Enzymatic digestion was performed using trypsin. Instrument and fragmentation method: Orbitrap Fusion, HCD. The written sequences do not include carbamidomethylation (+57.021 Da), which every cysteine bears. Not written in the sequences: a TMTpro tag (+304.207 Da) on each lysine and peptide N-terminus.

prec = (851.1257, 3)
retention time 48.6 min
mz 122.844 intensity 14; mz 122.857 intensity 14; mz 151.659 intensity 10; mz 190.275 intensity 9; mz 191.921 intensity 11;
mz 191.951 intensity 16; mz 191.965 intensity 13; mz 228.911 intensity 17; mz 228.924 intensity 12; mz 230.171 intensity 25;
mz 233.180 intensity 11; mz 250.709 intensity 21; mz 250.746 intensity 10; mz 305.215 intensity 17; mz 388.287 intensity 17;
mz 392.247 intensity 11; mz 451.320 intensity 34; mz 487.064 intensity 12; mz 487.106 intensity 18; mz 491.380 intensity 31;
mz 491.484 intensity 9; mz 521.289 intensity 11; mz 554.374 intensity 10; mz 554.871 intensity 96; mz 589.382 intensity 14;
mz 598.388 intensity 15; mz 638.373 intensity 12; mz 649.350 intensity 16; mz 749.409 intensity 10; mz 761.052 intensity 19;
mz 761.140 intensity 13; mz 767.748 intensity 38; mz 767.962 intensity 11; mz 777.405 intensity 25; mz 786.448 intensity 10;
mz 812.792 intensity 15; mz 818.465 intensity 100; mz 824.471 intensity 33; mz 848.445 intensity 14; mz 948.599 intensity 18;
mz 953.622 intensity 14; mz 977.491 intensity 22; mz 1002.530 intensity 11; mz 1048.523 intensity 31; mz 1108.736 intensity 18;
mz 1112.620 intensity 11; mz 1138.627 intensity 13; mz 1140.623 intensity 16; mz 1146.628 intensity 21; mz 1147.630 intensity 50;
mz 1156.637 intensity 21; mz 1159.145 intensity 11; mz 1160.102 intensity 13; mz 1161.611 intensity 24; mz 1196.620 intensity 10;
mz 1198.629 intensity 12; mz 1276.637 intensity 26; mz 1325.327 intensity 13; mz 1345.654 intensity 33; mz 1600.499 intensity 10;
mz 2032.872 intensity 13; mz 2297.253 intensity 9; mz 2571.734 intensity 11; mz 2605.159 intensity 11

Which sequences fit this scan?
SEQQAEALDS[+79.9663]PQKK (99%)

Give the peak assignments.
451.320 y1
1108.736 y4
554.871 y4^2
638.373 y5^2
392.247 b1
521.289 b2
649.350 b3
777.405 b4
848.445 b5
977.491 b6
1048.523 b7
1161.611 b8
1276.637 b9
589.382 y5-H3PO4^2
1345.654 b10-H3PO4
749.409 a4
818.465 parent-H3PO4^3
305.215 whole tag